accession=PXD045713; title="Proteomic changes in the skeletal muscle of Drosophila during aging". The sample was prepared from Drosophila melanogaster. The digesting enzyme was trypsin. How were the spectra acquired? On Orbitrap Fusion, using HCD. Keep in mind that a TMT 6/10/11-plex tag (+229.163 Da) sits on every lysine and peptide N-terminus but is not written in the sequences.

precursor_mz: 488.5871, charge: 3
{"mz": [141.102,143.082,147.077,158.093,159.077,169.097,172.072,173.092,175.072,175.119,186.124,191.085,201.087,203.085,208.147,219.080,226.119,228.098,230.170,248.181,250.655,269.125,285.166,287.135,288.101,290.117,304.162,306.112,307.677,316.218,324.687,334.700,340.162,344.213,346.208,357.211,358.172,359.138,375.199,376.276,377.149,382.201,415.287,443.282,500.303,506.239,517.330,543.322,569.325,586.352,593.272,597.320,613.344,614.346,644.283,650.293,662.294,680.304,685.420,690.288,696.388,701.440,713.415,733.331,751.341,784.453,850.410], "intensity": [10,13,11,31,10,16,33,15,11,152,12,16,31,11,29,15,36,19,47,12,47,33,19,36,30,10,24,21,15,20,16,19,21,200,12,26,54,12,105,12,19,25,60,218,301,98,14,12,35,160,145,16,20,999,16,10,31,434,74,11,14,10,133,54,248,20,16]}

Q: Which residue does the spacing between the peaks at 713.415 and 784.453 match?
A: The observed gap, 71.038, agrees with the residue mass of alanine (A), 71.037.

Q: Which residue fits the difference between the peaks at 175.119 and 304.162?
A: The peaks are 129.043 apart, matching glutamate (E) with residue mass 129.043.

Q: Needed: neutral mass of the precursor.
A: 1462.739 Da, found by subtracting 1.00728 from the m/z and multiplying the difference by 3.

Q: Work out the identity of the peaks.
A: 147.077 -> internal-SS-CO | 158.093 -> y_1-NH3 | 159.077 -> internal-AS | 172.072 -> internal-GN | 173.092 -> internal-AE-CO | 175.072 -> internal-SS | 175.119 -> y_1 | 191.085 -> internal-SM-CO | 201.087 -> internal-AE | 203.085 -> internal-MA | 219.080 -> internal-SM | 230.170 -> tag ion | 287.135 -> y_2-NH3 | 288.101 -> internal-SSM-H2O | 290.117 -> internal-SMA | 304.162 -> y_2 | 306.112 -> internal-SSM | 316.218 -> a_1 | 344.213 -> b_1 | 358.172 -> y_3-NH3 | 375.199 -> y_3 | 377.149 -> internal-ASSM | 415.287 -> a_2 | 443.282 -> b_2 | 500.303 -> b_3 | 506.239 -> y_4 | 586.352 -> a_4 | 593.272 -> y_5 | 597.320 -> b_4-NH3 | 614.346 -> b_4 | 662.294 -> y_6-H2O | 680.304 -> y_6 | 685.420 -> a_5 | 696.388 -> b_5-NH3 | 713.415 -> b_5 | 733.331 -> y_7-H2O | 751.341 -> y_7 | 784.453 -> b_6 | 850.410 -> y_8

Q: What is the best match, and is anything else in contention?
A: NVGNVASSMAER - very strong, 99%

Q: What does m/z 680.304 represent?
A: For m/z 680.304, the assignment is y_6: the last 6 residues (SSMAER), charge 1+.

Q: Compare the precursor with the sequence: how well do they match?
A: m/z calculated: 488.5873. Resulting error: -0.4 ppm.